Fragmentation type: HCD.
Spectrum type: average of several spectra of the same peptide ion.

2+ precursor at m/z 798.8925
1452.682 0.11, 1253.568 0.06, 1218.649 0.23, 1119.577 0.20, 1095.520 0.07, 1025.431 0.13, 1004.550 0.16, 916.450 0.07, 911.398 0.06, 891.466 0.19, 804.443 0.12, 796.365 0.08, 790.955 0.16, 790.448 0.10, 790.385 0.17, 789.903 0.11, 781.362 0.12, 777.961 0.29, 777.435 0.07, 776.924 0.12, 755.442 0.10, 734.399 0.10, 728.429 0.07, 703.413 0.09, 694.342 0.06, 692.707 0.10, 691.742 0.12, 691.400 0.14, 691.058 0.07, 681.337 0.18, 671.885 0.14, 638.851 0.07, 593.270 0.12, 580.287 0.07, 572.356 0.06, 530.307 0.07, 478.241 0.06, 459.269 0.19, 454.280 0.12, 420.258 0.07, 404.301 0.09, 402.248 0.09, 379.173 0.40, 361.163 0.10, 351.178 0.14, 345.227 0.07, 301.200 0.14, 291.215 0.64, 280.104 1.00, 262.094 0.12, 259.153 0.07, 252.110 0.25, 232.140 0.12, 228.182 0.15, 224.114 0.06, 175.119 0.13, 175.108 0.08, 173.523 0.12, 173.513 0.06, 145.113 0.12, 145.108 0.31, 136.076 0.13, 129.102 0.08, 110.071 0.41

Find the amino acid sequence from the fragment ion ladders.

The precursor sits at m/z 798.8925 with charge 2+, so the neutral mass is 1595.770 Da.

In the y series, reading runs from the C-terminus and begins at water plus a proton (19.018):
y1 291.215: +272.197 = K(+144.10)
y2 420.258: +129.043 = E
y ion 580.287: +160.029 = a gap that may be C + G (this step gives no order)
y ion 681.337: +101.050 = T
y ion 796.365: +115.028 = D
y ion 911.398: +115.033 = D
y ion 1025.431: +114.033 = N
From the last y ion to the whole peptide (MH+): 571.35 = a gap that this step does not resolve

b-ion ladder, read starting at the N-terminus, from a single proton (1.007):
b1 232.140: +231.133 = S with the terminal +144.10
b2 345.227: +113.087 = L/I
b3 459.269: +114.042 = N
b4 572.356: +113.087 = L/I
b ion 916.450: +344.094 = a gap that this step does not resolve

These steps get as far as [+144.1021]-SLNLNDDT[160.029]EK[+144.1021], leaving the gaps open. L is written for L/I.

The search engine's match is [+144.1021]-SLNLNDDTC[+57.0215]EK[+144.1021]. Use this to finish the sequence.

160.029: C[+57.0215], 160.031 by calculation
The whole peptide comes to 1595.770 Da, against 1595.770 measured.

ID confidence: 99%
Peak annotations: 291.22 = y1+ | 420.26 = y2+ | 580.29 = y3+ | 681.34 = y4+ | 796.37 = y5+ | 911.40 = y6+ | 1025.43 = y7+ | 232.14 = b1+ | 345.23 = b2+ | 459.27 = b3+ | 572.36 = b4+ | 916.45 = b7+ | 402.25 = y2-H2O+ | 790.39 = prec-NH3++ | 145.11 = cleaved tag